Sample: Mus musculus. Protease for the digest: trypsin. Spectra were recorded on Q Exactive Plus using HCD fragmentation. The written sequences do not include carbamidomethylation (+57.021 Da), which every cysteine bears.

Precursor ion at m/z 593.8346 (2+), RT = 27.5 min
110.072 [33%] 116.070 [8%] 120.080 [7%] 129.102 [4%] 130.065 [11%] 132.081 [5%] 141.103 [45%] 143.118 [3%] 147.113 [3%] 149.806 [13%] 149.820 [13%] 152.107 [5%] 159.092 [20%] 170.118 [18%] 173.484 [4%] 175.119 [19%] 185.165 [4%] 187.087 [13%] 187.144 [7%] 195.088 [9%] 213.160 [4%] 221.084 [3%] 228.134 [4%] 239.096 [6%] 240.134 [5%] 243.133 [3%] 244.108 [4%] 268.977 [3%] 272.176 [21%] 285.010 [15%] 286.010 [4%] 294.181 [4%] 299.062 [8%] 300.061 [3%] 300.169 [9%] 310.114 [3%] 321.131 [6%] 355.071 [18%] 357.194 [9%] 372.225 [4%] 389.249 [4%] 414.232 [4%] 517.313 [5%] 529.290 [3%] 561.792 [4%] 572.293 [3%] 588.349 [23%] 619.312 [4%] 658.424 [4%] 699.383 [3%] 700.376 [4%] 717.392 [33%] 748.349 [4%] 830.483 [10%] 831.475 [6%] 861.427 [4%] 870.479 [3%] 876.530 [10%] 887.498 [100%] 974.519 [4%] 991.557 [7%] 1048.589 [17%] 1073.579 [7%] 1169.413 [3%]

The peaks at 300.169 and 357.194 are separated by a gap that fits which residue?
Observed 57.025, residue mass 57.021, matched to glycine (G).

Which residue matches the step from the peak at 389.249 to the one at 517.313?
Taking the difference yields 128.064, in agreement with glutamine (Q), residue mass 128.059.

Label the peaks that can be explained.
887.498 → y(7)
717.392 → y(5)
588.349 → y(4)
272.176 → a(2)
159.092 → imm(W)
175.119 → y(1)
830.483 → y(6)
300.169 → b(2)
357.194 → b(3)
1073.579 → y(8)
517.313 → y(3)
372.225 → y(2)-NH3
389.249 → y(2)
244.108 → internal WG
870.479 → y(7)-NH3
243.133 → internal LE
699.383 → y(5)-H2O

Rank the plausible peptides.
- LWGLEAQK(hib)R - highly likely, 90%

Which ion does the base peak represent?
The peak at m/z 887.498 is the ion y(7), which here means the last 7 residues (GLEAQKR), charge 1+.

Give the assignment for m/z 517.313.
m/z 517.313 is assigned as y(3), that is, the last 3 residues (QKR), charge 1+.

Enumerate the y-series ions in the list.
y1, y2, y3, y4, y5, y6, y7 and y8.

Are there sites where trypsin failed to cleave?
Missed sites: 0.